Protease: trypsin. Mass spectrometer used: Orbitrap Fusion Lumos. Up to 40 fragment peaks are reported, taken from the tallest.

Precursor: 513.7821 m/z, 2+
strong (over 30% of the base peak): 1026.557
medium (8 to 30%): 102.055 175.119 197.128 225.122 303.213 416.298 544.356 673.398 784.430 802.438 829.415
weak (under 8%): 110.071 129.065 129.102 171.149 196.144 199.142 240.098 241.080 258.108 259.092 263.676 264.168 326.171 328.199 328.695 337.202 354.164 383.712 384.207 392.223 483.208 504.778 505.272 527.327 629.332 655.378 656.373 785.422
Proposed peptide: [Gln->pyro-Glu]-QIEEQIKR
Confidence: secure
Other candidates: none in contention
Chemical formula: C44H75N13O15; Monoisotopic mass: 1025.5506 Da; Explained intensity: 85%; Cleavages seen: 6 of 7; Observed mass: 1025.550 Da; Stretches of unproven order: Q1-I2
Explained peaks: p 1026.557 | a2 197.128 | y6 802.438 | y5 673.398 | y6-H2O 784.430 | y1 175.119 | y4 544.356 | y2 303.213 | E immonium 102.055 | y3 416.298 | b2 225.122 | b4 483.208 | b3 354.164 | y5-H2O 2+ 328.199 | y5 2+ 337.202 | internal-EE 259.092 | p-H2O 2+ 504.778 | p-NH3 2+ 505.272 | internal-EE-H2O 241.080 | internal-EQ 258.108 | y5-NH3 656.373 | a3 326.171 | y4-NH3 2+ 264.168 | y4-NH3 527.327 | internal-EQ-H2O 240.098